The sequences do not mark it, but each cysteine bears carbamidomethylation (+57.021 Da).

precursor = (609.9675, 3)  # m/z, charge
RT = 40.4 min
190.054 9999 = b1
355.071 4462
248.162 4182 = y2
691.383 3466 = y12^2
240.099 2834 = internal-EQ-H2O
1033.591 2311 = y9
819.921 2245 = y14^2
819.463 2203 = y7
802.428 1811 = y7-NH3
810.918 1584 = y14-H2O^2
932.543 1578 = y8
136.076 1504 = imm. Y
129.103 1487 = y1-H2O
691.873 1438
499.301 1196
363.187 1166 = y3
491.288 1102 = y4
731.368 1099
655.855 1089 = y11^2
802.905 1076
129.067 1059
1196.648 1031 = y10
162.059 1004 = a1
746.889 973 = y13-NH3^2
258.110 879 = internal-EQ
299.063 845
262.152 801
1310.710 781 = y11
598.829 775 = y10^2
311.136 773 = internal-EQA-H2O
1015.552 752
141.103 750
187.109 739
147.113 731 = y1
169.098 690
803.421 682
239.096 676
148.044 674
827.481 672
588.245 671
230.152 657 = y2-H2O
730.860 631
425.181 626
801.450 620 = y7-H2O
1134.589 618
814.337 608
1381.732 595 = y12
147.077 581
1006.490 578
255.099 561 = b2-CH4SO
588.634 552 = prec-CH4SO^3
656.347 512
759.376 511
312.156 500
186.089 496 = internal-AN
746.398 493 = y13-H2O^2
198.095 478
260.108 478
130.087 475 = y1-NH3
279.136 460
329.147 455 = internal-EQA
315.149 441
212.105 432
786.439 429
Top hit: [+42.0106]-M[+15.9949]EQANYTIQSLKDTK
Probability: 99%
Not ruled out: none close
PTMs: acetylation on the N-terminus and oxidation on M1; Elemental formula: C77H126N20O29S; Calculated monoisotopic mass: 1826.8720 Da; Error: +4.7 ppm; Explained intensity: 66%; Bond coverage: 11 of 14; Organism: Homo sapiens; Neutral mass: 1826.881 Da; Residues the ladder does not order: E2-Q3, Q9-L11

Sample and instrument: The sample was taken from Homo sapiens. How were the ions fragmented? By HCD.